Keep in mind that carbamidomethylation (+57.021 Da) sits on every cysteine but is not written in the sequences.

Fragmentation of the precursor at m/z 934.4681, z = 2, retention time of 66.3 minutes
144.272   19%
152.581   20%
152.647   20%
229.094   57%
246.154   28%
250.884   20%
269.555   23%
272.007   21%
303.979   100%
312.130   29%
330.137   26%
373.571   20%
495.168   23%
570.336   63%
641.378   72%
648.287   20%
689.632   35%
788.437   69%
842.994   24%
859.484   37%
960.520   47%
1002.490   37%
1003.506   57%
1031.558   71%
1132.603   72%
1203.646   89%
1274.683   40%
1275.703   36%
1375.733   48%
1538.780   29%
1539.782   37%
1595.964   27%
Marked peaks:
b2: 229.094
y2: 246.154
b3-H2O: 312.130
b3: 330.137
y5: 570.336
y6: 641.378
y7: 788.437
y8: 859.484
y9: 960.520
y10: 1031.558
y11: 1132.603
y12: 1203.646
y13: 1274.683
y14: 1375.733
y15: 1538.780
y15 isotope: 1539.782
Match: NNTYTAATATAFAPNIAR (confidence 99%)
Calculated mass: 1866.9224 Da
Mass error: -0.4 ppm
Explained intensity: 62%
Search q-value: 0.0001
Protein's organism: Danio rerio
Residues the ladder does not order: P14-I16, A17-R18

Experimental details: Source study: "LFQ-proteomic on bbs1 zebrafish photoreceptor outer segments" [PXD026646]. The sample under study is from Danio rerio. Recorded for this sample: material: photoreceptor outer segments (retina); genotype: bbs1 knockout; time: adult, 5 months; extract: sucrose gradient enriched outer segments. The digesting enzyme was trypsin. Setup: Q Exactive HF, HCD.